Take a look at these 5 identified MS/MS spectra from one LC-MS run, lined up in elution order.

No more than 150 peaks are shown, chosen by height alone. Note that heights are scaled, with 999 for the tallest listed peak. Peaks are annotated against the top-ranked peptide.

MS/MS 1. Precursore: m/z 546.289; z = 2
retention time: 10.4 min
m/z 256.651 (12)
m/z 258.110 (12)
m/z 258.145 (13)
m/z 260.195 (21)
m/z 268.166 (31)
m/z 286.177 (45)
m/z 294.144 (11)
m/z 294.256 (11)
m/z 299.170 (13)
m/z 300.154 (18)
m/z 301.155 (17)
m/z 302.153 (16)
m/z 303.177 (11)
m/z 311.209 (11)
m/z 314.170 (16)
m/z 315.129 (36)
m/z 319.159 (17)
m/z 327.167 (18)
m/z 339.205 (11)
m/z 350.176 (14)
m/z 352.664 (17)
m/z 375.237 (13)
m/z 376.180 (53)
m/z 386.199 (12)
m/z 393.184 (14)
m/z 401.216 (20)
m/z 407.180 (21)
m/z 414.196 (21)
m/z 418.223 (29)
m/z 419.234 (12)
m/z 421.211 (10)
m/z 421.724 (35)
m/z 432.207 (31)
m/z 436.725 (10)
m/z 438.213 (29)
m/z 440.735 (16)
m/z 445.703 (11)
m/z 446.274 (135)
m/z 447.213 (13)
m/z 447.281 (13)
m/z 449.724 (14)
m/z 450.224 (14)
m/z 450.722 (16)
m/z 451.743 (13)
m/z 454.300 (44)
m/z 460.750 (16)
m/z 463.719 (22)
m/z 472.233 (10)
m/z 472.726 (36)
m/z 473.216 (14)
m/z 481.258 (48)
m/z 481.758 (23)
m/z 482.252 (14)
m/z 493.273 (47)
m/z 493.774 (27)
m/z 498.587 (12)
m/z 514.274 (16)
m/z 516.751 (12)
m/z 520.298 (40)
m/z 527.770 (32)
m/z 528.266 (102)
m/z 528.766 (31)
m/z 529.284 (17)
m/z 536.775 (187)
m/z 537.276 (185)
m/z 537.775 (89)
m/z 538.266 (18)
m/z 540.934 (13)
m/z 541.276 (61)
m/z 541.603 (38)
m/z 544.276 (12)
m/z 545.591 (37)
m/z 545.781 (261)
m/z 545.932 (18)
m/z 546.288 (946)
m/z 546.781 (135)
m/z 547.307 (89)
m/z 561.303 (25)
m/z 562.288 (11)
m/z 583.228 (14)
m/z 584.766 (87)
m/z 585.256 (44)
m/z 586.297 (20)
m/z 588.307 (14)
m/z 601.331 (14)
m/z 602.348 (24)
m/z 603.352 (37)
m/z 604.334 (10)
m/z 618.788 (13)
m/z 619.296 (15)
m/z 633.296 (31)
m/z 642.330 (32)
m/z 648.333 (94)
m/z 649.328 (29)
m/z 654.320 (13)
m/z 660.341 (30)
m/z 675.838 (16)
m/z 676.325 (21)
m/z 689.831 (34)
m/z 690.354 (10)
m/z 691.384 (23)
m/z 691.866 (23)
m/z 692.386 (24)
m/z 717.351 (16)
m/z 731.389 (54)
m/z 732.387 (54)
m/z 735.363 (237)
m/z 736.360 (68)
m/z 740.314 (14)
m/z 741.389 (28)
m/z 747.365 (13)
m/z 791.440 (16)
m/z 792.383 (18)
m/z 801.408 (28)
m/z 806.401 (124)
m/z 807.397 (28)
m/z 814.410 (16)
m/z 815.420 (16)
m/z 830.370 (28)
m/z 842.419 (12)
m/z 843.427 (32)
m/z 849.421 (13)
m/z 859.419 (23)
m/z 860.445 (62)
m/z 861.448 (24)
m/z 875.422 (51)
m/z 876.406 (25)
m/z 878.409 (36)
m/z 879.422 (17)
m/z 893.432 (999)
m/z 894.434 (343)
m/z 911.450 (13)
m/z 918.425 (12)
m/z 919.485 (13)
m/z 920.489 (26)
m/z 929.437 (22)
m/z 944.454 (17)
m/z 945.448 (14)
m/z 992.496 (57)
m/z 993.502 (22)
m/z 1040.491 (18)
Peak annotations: 258.145 [internal VSA]; 268.166 [b3-H2O]; 286.177 [b3]; 339.205 [b4-H2O]; 438.213 [y9-H2O++]; 446.274 [y4]; 447.281 [y4 isotope]; 544.276 [y5-NH3]; 546.288 [parent++]; 561.303 [y5]; 648.333 [y6]; 717.351 [y7-H2O]; 735.363 [y7]; 736.360 [y7 isotope]; 806.401 [y8]; 807.397 [y8 isotope]; 875.422 [y9-H2O]; 876.406 [y9-NH3]; 893.432 [y9]; 894.434 [y9 isotope]; 992.496 [y10]; 993.502 [y10 isotope]
Proposed sequence: VVSASSDGTLR 99%

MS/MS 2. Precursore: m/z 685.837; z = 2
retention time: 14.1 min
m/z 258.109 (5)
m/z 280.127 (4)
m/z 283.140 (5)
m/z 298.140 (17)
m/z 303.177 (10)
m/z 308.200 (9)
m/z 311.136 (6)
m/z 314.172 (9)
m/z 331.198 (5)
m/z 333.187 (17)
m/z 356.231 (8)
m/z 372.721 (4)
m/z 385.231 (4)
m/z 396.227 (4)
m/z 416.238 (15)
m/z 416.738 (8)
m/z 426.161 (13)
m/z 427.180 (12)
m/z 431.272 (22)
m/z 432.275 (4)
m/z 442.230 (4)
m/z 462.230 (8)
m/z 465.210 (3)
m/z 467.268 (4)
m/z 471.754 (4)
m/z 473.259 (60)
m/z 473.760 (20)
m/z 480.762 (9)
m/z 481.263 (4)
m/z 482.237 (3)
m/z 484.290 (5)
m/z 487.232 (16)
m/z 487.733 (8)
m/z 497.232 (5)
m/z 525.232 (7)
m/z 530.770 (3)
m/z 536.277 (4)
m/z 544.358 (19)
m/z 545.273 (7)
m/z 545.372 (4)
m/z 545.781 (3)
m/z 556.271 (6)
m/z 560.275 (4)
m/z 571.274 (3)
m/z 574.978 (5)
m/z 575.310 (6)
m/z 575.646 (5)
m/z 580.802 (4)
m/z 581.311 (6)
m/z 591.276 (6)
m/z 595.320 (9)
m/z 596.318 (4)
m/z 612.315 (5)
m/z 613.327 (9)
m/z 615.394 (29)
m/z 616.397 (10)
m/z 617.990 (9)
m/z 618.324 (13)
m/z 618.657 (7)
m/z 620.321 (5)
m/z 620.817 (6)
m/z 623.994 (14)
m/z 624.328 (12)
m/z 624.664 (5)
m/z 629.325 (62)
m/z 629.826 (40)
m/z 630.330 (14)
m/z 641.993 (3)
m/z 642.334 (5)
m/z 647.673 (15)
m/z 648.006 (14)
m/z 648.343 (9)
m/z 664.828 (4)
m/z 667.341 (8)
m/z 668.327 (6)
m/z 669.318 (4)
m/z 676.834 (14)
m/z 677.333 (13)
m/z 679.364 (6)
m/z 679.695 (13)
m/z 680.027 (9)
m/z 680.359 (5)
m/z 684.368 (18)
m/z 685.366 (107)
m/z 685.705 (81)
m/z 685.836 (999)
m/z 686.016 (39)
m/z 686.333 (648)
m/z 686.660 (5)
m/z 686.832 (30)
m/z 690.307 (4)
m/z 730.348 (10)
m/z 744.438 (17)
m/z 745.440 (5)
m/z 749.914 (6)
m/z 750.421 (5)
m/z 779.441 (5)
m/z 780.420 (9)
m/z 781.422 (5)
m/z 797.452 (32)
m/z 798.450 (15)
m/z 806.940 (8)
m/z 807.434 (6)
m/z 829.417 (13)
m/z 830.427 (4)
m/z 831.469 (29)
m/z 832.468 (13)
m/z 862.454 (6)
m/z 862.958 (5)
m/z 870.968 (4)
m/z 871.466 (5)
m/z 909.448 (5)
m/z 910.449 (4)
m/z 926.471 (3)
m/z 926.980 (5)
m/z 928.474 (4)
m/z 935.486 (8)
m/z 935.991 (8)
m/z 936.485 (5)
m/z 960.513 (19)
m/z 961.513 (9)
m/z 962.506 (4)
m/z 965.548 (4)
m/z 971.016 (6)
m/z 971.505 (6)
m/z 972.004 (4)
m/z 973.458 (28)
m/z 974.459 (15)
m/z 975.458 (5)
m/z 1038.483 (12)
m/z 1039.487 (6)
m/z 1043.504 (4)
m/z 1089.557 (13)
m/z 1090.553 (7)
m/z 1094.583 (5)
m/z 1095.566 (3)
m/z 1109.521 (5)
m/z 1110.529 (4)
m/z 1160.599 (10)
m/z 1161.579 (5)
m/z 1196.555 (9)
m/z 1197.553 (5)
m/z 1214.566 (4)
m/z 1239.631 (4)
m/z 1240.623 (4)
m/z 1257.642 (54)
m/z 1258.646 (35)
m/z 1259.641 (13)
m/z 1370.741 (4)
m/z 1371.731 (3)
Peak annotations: 283.140 [a3]; 311.136 [b3]; 333.187 [y3]; 426.161 [b4]; 462.230 [y4]; 473.259 [y8++]; 473.760 [y8++ isotope]; 497.232 [a5]; 525.232 [b5]; 530.770 [y9++]; 591.276 [y5]; 676.834 [parent-H2O++]; 677.333 [parent-H2O++ isotope]; 685.836 [parent++]; 686.333 [parent++ isotope]; 686.832 [parent++ 2nd isotope]; 730.348 [y6-NH3]; 829.417 [y7-NH3]; 830.427 [y7-NH3 isotope]; 909.448 [b8]; 910.449 [b8 isotope]; 928.474 [y8-NH3]; 1038.483 [b9]; 1039.487 [b9 isotope]; 1043.504 [y9-NH3]; 1109.521 [b10]; 1110.529 [b10 isotope]; 1196.555 [b11]; 1197.553 [b11 isotope]
Proposed sequence: [Gln->pyro-Glu]-QAQDVVREEASR 99%
Apparently also in the isolation window: LAEQNKIPAEESEAIKQR (3+), giving 303.177 [y2]; 314.172 [b3]; 431.272 [y3]; 442.230 [b4]; 544.358 [y4]; 556.271 [b5]; 615.394 [y5]; 684.368 [b6]; 744.438 [y6]; 797.452 [b7]; 831.469 [y7]; 960.513 [y8]; 1089.557 [y9]; 1094.583 [b10]; 1257.642 [y11]

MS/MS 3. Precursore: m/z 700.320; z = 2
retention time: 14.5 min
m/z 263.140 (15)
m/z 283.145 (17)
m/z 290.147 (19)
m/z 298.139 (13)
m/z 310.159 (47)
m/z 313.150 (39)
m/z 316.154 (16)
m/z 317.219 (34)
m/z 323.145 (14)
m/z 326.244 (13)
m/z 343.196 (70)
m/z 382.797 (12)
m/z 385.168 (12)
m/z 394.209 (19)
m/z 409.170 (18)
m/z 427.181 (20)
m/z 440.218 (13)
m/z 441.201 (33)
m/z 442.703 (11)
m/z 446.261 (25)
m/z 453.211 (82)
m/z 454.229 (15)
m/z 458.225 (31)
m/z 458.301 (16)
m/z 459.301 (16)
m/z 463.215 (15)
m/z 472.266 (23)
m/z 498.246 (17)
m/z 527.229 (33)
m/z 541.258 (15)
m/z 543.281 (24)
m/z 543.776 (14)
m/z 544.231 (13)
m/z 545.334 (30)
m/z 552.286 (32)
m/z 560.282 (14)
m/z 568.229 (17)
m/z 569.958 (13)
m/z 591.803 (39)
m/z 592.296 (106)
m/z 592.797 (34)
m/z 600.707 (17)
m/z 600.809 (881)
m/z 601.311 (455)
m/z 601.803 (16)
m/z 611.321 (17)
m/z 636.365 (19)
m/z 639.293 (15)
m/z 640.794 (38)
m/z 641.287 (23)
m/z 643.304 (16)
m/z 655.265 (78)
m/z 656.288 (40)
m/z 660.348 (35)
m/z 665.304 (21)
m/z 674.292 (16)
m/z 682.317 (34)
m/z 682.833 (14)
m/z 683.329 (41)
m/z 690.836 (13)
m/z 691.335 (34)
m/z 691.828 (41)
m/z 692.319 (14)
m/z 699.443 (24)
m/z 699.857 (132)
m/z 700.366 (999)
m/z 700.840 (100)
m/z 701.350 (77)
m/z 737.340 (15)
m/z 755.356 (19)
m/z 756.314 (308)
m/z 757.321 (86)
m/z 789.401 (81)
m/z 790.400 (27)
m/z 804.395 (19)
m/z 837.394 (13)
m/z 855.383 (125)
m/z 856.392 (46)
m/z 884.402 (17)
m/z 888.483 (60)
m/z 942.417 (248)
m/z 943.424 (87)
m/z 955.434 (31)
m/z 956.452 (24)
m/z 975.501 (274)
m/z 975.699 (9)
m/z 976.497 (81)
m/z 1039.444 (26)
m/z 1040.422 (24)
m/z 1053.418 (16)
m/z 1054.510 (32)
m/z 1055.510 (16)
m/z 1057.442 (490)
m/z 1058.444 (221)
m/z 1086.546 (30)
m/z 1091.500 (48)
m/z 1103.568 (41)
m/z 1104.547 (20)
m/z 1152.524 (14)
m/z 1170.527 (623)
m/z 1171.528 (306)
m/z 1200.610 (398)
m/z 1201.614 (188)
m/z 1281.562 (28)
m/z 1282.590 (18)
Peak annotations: 290.147 [y2]; 343.196 [b3]; 440.218 [b4-H2O]; 441.201 [b4-NH3]; 453.211 [y3]; 458.225 [b4]; 568.229 [y4]; 640.794 [y11-H2O++]; 641.287 [y11-NH3++]; 655.265 [y5]; 756.314 [y6]; 757.321 [y6 isotope]; 855.383 [y7]; 856.392 [y7 isotope]; 942.417 [y8]; 943.424 [y8 isotope]; 1039.444 [y9-H2O]; 1040.422 [y9-NH3]; 1057.442 [y9]; 1058.444 [y9 isotope]; 1152.524 [y10-H2O]; 1170.527 [y10]; 1171.528 [y10 isotope]; 1281.562 [y11-NH3]
Proposed sequence: TQIDSVTSDYDR 99%
Apparently also in the isolation window: AQPQSVEDVEAVK (2+), giving 317.219 [y3]; 446.261 [y4]; 789.401 [y7]; 975.501 [y9]; 1200.610 [y11]

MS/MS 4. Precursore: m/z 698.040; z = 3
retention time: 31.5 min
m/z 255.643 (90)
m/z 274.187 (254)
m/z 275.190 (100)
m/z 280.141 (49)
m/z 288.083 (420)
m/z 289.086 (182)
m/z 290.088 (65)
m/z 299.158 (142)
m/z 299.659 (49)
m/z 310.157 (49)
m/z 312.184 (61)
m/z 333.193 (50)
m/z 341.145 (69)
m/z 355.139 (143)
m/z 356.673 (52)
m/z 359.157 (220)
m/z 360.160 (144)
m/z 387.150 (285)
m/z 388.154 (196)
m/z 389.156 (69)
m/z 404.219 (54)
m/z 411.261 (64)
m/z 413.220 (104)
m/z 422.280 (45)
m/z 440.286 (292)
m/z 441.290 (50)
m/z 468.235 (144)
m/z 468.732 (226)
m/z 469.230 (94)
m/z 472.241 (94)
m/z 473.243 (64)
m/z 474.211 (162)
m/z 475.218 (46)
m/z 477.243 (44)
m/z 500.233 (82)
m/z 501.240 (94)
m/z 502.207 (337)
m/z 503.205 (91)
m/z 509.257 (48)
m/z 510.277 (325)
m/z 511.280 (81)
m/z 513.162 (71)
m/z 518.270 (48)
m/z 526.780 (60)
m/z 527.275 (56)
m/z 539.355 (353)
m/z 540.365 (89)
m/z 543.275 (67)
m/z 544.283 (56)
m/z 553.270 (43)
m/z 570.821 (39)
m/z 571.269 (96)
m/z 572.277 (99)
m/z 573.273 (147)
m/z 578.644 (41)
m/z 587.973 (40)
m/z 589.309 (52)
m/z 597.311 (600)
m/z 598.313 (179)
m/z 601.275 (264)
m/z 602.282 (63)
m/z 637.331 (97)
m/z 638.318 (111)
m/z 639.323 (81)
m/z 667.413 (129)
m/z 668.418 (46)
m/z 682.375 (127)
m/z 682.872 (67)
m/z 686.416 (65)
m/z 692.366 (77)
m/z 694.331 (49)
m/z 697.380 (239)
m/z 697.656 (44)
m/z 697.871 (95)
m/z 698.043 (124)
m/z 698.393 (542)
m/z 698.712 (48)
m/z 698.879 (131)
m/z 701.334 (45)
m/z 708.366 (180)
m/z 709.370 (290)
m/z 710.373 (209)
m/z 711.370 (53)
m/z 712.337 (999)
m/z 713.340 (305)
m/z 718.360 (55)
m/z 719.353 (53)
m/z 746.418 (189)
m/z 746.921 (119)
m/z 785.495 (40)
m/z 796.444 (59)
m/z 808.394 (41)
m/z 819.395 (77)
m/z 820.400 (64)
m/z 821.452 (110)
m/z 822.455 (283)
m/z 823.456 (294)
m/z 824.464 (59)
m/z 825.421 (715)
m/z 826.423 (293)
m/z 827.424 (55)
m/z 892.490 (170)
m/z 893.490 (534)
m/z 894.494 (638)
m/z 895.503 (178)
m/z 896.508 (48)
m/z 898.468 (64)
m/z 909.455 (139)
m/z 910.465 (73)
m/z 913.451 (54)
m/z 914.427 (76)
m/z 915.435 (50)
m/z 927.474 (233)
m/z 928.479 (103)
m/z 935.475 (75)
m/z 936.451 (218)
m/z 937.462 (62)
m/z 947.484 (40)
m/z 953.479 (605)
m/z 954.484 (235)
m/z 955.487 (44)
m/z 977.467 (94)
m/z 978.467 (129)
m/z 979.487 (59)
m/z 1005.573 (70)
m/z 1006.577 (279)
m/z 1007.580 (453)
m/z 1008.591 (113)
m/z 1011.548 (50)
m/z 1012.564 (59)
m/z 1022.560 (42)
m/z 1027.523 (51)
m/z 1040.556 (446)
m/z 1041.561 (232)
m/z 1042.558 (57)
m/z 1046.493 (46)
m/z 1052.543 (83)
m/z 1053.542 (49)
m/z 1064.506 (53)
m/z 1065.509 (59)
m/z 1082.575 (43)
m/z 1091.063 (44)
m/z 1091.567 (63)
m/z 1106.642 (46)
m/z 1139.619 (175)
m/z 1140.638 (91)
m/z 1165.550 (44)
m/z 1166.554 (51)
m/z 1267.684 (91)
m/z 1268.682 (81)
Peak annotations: 255.643 [y4++]; 299.158 [y5++]; 299.659 [y5++ isotope]; 355.139 [b3]; 356.673 [y6++]; 411.261 [internal PTLV]; 413.220 [y3]; 440.286 [internal KPTL]; 441.290 [internal KPTL isotope]; 468.235 [y8-H2O++]; 468.732 [y8-NH3++]; 469.230 [y8-NH3++ isotope]; 474.211 [a4]; 475.218 [a4 isotope]; 477.243 [y8++]; 502.207 [b4]; 510.277 [y4]; 511.280 [y4 isotope]; 518.270 [y9-NH3++]; 526.780 [y9++]; 597.311 [y5]; 598.313 [y5 isotope]; 601.275 [b5]; 602.282 [b5 isotope]; 682.375 [y12++]; 682.872 [y12++ isotope]; 692.366 [parent-NH3+++]; 694.331 [y6-H2O]; 712.337 [y6]; 713.340 [y6 isotope]; 746.418 [y13++]; 746.921 [y13++ isotope]; 808.394 [y7-NH3]; 825.421 [y7]; 826.423 [y7 isotope]; 827.424 [y7 2nd isotope]; 909.455 [b8-H2O]; 910.465 [b8-H2O isotope]; 927.474 [b8]; 928.479 [b8 isotope]; 935.475 [y8-H2O]; 936.451 [y8-NH3]; 937.462 [y8-NH3 isotope]; 953.479 [y8]; 954.484 [y8 isotope]; 955.487 [y8 2nd isotope]; 1012.564 [a9]; 1040.556 [b9]; 1041.561 [b9 isotope]; 1042.558 [b9 2nd isotope]; 1052.543 [y9]; 1053.542 [y9 isotope]; 1139.619 [b10]; 1267.684 [b11]; 1268.682 [b11 isotope]
Proposed sequence: [Gln->pyro-Glu]-QGWFVKPTLVQLDSPTHR 99%

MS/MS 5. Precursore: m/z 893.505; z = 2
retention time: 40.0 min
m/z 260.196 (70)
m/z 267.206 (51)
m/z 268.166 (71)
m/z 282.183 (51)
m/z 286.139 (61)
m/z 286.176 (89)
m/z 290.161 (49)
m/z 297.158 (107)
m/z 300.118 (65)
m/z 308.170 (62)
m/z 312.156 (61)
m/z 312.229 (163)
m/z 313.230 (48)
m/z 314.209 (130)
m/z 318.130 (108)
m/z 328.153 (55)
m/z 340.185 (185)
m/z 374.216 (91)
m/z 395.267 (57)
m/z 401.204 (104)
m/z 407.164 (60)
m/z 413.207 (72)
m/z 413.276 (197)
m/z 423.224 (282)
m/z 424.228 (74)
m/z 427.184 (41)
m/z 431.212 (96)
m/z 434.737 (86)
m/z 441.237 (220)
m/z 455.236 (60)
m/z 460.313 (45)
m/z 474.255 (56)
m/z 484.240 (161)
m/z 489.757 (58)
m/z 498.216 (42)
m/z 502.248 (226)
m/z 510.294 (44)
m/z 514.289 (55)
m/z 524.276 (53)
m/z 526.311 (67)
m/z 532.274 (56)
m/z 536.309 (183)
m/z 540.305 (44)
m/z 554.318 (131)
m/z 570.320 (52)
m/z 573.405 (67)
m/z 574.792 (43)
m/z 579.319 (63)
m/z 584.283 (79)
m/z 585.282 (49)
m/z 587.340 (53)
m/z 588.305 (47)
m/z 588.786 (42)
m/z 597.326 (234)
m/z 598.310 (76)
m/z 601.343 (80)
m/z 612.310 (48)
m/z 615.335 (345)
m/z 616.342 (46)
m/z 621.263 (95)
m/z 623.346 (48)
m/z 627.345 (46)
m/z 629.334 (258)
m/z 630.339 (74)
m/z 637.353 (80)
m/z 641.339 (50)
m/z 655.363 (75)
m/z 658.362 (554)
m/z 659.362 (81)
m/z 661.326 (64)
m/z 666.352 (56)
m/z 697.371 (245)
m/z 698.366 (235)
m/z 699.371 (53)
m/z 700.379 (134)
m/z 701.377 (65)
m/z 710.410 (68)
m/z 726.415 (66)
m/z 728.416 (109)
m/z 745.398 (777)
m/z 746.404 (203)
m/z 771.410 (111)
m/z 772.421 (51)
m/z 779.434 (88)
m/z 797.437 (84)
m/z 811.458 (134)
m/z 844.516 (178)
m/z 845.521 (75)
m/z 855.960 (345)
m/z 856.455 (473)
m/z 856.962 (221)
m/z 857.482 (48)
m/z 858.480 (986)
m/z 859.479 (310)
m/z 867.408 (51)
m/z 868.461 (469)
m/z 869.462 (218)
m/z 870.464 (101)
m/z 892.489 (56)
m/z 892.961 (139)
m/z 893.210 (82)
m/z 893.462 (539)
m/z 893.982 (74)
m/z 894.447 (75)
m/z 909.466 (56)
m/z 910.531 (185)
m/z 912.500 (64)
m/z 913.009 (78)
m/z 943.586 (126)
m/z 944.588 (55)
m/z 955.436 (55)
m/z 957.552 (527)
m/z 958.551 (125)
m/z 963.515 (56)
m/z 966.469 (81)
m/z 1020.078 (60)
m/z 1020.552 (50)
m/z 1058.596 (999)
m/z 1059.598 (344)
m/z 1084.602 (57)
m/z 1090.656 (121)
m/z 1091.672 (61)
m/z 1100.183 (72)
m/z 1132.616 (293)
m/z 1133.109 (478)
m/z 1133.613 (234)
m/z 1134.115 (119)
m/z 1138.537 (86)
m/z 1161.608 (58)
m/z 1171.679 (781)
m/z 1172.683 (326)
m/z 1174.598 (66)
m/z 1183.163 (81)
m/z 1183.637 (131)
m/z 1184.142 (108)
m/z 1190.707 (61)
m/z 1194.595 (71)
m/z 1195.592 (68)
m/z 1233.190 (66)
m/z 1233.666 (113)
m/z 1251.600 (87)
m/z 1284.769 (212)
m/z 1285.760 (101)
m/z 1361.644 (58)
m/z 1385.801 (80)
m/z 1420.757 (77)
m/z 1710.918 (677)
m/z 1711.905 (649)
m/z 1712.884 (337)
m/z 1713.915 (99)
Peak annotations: 268.166 [b3-H2O]; 286.176 [b3]; 300.118 [internal TDT-H2O]; 314.209 [internal LTV]; 318.130 [internal TDT]; 374.216 [y3]; 401.204 [b4]; 431.212 [internal ITDT]; 474.255 [a5]; 484.240 [b5-H2O]; 502.248 [b5]; 587.340 [a6]; 597.326 [b6-H2O]; 601.343 [y5]; 615.335 [b6]; 616.342 [b6 isotope]; 641.339 [y6-NH3]; 658.362 [y6]; 659.362 [y6 isotope]; 710.410 [b7-H2O]; 728.416 [b7]; 745.398 [y7]; 746.404 [y7 isotope]; 811.458 [b8-H2O]; 858.480 [y8]; 859.479 [y8 isotope]; 910.531 [b9-H2O]; 957.552 [y9]; 958.551 [y9 isotope]; 1058.596 [y10]; 1059.598 [y10 isotope]; 1171.679 [y11]; 1172.683 [y11 isotope]; 1284.769 [y12]; 1385.801 [y13]
Proposed sequence: AITDTLLTVLSGNLQAR 99%

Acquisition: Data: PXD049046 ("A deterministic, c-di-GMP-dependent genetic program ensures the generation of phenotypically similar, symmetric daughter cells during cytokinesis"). organism=Myxococcus xanthus. Experimental condition: material: cells; treatment: biotin 100 µM and cephalexin 35 µg/ml; time: 4 h; medium: 1% CTT liquid medium; extract: streptavidin enrichment of biotinylated proteins, on-bead tryptic digest. The proteins underwent trypsin digestion. Precursors were fragmented using HCD; instrument: Orbitrap Exploris 480.